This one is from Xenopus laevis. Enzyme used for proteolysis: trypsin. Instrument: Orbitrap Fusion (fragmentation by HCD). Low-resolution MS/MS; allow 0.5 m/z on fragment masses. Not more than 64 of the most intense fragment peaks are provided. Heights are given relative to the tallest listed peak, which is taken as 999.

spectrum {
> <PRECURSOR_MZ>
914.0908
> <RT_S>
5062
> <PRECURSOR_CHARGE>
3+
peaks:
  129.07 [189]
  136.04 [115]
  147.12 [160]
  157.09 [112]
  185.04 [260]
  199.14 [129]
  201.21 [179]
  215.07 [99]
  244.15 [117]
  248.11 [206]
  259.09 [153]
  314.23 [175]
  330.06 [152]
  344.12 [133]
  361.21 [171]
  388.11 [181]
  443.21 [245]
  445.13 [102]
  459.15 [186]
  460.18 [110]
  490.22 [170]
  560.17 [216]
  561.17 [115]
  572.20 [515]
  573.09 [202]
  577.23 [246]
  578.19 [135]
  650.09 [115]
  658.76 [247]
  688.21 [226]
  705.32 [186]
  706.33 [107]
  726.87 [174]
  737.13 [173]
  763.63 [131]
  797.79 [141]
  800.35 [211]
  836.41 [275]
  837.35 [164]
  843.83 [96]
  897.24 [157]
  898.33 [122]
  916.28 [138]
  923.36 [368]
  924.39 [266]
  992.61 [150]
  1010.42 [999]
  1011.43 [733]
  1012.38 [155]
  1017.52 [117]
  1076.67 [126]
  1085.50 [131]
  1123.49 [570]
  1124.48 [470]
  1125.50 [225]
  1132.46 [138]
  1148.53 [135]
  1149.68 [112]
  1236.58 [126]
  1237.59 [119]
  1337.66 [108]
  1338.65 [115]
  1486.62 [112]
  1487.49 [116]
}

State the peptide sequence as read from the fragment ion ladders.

The precursor appears at m/z 914.0908 with charge 3+; its neutral mass is 2739.251 Da.

The y ions, taken from the C-terminus, build up from water plus a proton (19.018):
y1 147.12: +128.10 = K/Q
y2 248.11: +100.99 = T
y3 361.21: +113.10 = L/I
y4 490.22: +129.01 = E
y5 577.23: +87.01 = S
y6 705.32: +128.09 = K/Q
y7 836.41: +131.09 = M
y8 923.36: +86.95 = S
y9 1010.42: +87.06 = S
y10 1123.49: +113.07 = L/I
y11 1236.58: +113.09 = L/I
y12 1337.66: +101.08 = T
Gap between the last y ion and the whole peptide (MH+): 1402.60 = a gap, not read here

The b-ion series, read from the N-terminus, with a start of 1.007 (one proton):
b2 185.04: +184.03 = possibly A + L/I, or P + S
b3 314.23: +129.19 = E
b4 443.21: +128.98 = E
b5 572.20: +128.99 = E

Joining the ladders at b 572.20 and y 1337.66: 831.41 = a gap, not read here

Result: [184.03 Da]EEE[831.41 Da]TLLSSM(K/Q)SELT(K/Q), incomplete where a mass is shown. Any L could be I.

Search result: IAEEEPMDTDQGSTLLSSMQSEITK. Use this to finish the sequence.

IA accounts for the 184.03 gap (calc. 184.121).
PMDTDQGS accounts for the 831.41 gap (calc. 831.307).
Its calculated mass is 2739.247 Da, and the precursor gives 2739.251.

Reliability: very strong
Ion assignments: 129.07: y1-H2O, 147.12: y1, 157.09: a2, 185.04: b2, 248.11: y2, 314.23: b3, 344.12: y3-NH3, 361.21: y3, 443.21: b4, 490.22: y4, 572.20: b5, 573.09: b5 iso1, 577.23: y5, 658.76: b12++, 705.32: y6, 706.33: y6 iso1, 800.35: b7 or b15-H2O++, 836.41: y7, 837.35: y7 iso1, 897.24: b8-H2O, 923.36: y8, 924.39: y8 iso1, 1010.42: y9, 1011.43: y9 iso1, 1085.50: y20++, 1123.49: y10, 1124.48: y10 iso1, 1236.58: y11, 1237.59: y11 iso1, 1337.66: y12